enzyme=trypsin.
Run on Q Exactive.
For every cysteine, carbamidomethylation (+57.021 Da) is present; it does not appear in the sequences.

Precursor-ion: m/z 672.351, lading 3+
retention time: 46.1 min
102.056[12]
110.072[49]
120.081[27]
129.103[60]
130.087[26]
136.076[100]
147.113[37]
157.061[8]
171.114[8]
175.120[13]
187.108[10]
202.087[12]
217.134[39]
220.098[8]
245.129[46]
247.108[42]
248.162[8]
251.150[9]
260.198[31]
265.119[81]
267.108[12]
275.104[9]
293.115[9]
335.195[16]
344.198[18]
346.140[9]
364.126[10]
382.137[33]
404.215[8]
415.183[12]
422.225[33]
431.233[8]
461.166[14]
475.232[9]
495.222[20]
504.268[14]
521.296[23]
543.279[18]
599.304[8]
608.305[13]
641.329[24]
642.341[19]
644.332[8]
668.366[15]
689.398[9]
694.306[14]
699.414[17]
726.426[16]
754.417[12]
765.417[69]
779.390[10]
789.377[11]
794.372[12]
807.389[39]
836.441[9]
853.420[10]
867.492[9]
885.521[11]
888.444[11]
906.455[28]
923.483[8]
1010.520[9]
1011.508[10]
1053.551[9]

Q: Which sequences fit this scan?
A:
  YTKGDELVVSSAPFVSSTK	secure

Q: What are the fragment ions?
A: imm(E) at 102.056, imm(F) at 120.081, y1-18 at 129.103, y1-17 at 130.087, imm(Y) at 136.076, y1 at 147.113, int VS at 187.108, int PF-28 at 217.134, int PF at 245.129, b2-18 at 247.108, y2 at 248.162, b2 at 265.119, y3 at 335.195, int PFV at 344.198, y4-18 at 404.215, int GDEL at 415.183, y4 at 422.225, int PFVS at 431.233, y5-17 at 504.268, y5 at 521.296, y6 at 668.366, b6 at 694.306, y7 at 765.417, a7 at 779.390, b7-18 at 789.377, b7 at 807.389, y8 at 836.441, b8-18 at 888.444, b8 at 906.455, y9 at 923.483, y10 at 1010.520

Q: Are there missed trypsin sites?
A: 1 altogether: after K3.

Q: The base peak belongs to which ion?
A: Identity of m/z 136.076: imm(Y) - the immonium ion of tyrosine.